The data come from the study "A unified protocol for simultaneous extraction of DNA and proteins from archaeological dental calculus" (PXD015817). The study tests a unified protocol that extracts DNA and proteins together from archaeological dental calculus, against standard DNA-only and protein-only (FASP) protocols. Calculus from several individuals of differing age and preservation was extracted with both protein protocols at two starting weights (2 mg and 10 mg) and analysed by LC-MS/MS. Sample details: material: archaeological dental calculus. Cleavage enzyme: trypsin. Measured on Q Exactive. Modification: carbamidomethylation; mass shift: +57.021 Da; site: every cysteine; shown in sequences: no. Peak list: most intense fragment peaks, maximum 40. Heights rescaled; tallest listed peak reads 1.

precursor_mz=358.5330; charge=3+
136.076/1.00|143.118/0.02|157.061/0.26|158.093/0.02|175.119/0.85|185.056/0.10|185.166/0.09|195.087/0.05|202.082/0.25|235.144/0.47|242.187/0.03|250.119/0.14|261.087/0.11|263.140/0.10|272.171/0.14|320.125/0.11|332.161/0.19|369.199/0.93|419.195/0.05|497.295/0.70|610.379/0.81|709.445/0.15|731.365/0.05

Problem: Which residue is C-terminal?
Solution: The residue is arginine (R).

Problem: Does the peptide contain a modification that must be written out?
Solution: No, none to report.

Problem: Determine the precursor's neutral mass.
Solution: Take the m/z, subtract 1.00728, multiply what remains by 3, and you get 1072.577 Da.

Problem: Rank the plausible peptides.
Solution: SNYVLKGHR
Confidence: confident, 99%
Not ruled out: -

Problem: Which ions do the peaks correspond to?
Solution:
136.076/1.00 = Y immonium|143.118/0.02 = none|157.061/0.26 = none|158.093/0.02 = y1-NH3|175.119/0.85 = y1|185.056/0.10 = b2-NH3|185.166/0.09 = none|195.087/0.05 = internal-GH|202.082/0.25 = b2|235.144/0.47 = internal-YV-CO|242.187/0.03 = internal-LK|250.119/0.14 = none|261.087/0.11 = none|263.140/0.10 = internal-YV|272.171/0.14 = none|320.125/0.11 = none|332.161/0.19 = none|369.199/0.93 = y3|419.195/0.05 = none|497.295/0.70 = y4|610.379/0.81 = y5|709.445/0.15 = y6|731.365/0.05 = none

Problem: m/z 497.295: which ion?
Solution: You are looking at y4 at m/z 497.295, which corresponds to the last 4 residues (KGHR), charge 1+.

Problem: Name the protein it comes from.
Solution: Peptidoglycan recognition protein 1 (PGLYRP1, O75594), residues 163 to 171.

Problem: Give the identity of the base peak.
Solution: The ion observed at m/z 136.076 is Y immonium. It represents the immonium ion of tyrosine.

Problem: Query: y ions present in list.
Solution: y1, y3, y4, y5 and y6.